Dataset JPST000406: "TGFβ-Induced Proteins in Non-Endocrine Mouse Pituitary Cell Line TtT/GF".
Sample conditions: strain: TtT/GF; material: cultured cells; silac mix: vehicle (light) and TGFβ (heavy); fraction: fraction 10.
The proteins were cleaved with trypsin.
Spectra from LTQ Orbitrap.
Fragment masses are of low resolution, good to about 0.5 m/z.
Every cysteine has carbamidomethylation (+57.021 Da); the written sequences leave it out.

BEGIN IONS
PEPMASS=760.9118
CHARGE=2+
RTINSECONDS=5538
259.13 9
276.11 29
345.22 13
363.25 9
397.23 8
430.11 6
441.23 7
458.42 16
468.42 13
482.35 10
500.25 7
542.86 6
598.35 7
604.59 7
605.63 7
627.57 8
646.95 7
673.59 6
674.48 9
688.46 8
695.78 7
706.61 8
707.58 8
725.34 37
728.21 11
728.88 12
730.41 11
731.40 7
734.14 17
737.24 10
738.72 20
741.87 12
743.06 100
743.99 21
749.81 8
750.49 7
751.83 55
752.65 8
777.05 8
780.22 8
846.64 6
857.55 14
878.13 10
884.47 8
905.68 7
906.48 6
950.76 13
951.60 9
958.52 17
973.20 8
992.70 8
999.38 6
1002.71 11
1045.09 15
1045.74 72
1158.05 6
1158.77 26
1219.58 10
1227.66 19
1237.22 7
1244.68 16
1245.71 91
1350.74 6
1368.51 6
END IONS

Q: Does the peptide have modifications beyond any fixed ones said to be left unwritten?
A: Yes, it bears a heavy SILAC label on K13.

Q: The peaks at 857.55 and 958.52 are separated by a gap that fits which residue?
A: They sit 100.97 apart, and that matches threonine (T) (residue mass 101.05).

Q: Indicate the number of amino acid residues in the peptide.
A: It has 13 residues.

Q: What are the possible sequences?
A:
* FQSISTEFLALMK[Label:13C(6)]	99%

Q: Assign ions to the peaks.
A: [(1245.71, "y11"), (1045.74, "y9"), (751.83, "parent-H2O++"), (276.11, "b2"), (1158.77, "y10"), (1227.66, "y11-H2O"), (958.52, "y8"), (458.42, "b4-H2O"), (857.55, "y7"), (345.22, "b3-H2O"), (468.42, "y4"), (1219.58, "b11-H2O"), (363.25, "b3"), (259.13, "b2-NH3"), (397.23, "y3"), (1350.74, "b12-H2O")]

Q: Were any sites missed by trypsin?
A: No missed sites.

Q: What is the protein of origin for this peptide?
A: Cytoplasmic dynein 1 heavy chain 1 (Dync1h1, Q9JHU4), residues 1566 to 1578.

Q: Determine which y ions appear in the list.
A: y3, y4, y7, y8, y9, y10 and y11.

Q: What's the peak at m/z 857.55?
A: That's y7 at m/z 857.55, in other words the last 7 residues (EFLALMK), charge 1+.